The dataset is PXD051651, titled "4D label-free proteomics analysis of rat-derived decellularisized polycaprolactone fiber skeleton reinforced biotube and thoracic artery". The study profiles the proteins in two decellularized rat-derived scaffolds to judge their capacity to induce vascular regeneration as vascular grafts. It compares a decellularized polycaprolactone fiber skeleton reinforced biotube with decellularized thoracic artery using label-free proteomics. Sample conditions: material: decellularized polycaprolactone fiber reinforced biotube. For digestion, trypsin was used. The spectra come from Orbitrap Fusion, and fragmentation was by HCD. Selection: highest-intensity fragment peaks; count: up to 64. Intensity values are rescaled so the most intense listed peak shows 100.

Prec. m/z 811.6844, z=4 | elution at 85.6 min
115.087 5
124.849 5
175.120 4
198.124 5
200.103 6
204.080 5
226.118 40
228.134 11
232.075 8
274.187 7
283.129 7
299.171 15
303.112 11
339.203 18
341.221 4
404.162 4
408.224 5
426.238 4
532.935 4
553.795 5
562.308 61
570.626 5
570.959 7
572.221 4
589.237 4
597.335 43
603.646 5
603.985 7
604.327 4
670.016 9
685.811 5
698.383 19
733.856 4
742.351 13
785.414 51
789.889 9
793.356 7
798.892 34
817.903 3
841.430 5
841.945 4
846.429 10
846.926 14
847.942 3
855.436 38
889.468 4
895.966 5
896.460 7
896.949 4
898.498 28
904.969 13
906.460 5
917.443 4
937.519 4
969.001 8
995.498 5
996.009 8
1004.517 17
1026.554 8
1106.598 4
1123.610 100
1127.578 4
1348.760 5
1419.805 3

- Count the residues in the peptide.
  31 residues long.

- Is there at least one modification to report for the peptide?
  Affirmative: carbamidomethylation on C1.

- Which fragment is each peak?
  1123.61 y10 | 562.31 y10++ | 785.41 y7 | 597.34 y5 | 226.12 int PQ | 855.44 b17++ | 798.89 b16++ | 898.50 y8 | 698.38 y6 | 339.20 int LPQ | 1004.52 b20++ | 299.17 y5++ | 846.93 b17-NH3++ | 742.35 b15++ | 904.97 b18++ | 228.13 int VQ | 303.11 b3 | 846.43 b17-H2O++ | 789.89 b16-H2O++ | 1026.55 y9 | 232.08 b2 | 969.00 b19++ | 996.01 b20-NH3++ | 896.46 b18-NH3++ | 274.19 y2 | 200.10 int QA | 553.80 y10-NH3++ | 204.08 a2 | 198.12 int PQ-CO | 685.81 b14++ | 895.97 b18-H2O++ | 404.16 b4 | 589.24 b6 | 175.12 y1

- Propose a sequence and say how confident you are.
  #1 C[Carbamidomethyl]AATNAAGTTQSHVLLLVQALPQISTPPEVR (0.99)